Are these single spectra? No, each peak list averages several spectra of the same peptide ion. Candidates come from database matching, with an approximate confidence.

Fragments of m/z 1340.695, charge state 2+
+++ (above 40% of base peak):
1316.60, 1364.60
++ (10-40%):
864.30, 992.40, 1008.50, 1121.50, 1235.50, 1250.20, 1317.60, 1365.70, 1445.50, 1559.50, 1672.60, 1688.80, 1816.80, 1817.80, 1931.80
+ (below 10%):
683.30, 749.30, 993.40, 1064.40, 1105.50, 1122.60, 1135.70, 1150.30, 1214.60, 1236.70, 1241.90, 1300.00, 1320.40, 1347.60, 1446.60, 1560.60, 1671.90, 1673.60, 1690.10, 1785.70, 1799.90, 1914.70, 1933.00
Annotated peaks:
| m/z | ion |
|---|---|
| 864.30 | y8 |
| 992.40 | y9 +Q |
| 1105.50 | y10 +I |
| 1316.60 | y12 +PN |
| 1445.50 | y13 +E |
| 1559.50 | y14 +N |
| 1672.60 | y15 +L |
| 1785.70 | y16 +L |
| 1914.70 | y17 +E |
| 1008.50 | b9 |
| 1121.50 | b10 +L |
| 1235.50 | b11 +N |
| 1364.60 | b12 +E |
| 1688.80 | b15 +PNI |
| 1816.80 | b16 +Q |
| 1931.80 | b17 +D |
| 1347.60 | b12-NH3 |
| 1671.90 | b15-NH3 |
| 1799.90 | b16-NH3 |
| 749.30 | b7-NH3 or y7 |
| 993.40 | y9 M+1 |
| 1122.60 | b10 M+1 |
| 1236.70 | b11 M+1 |
| 1317.60 | y12 M+1 |
| 1365.70 | b12 M+1 |
| 1446.60 | y13 M+1 |
| 1560.60 | y14 M+1 |
| 1673.60 | y15 M+1 |
| 1817.80 | b16 M+1 |
| 1933.00 | b17 M+1 |
Top hit: QILLGIQELLNEPNIQDPAQAEAY, 90%
Modifications: none; Matched intensity: 88%; Bond coverage: 10 of 23; Source protein: SUMO-conjugating enzyme UBC9 (UBE2I, P63279); Position in protein: 111-134; Organism: Homo sapiens; Stretches of unproven order: Q1-Q7, P13-N14, P18-Y24

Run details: The sample analysed here came from Homo sapiens. The spectra were recorded with CID fragmentation. Low-resolution MS/MS; allow 0.5 m/z on fragment masses.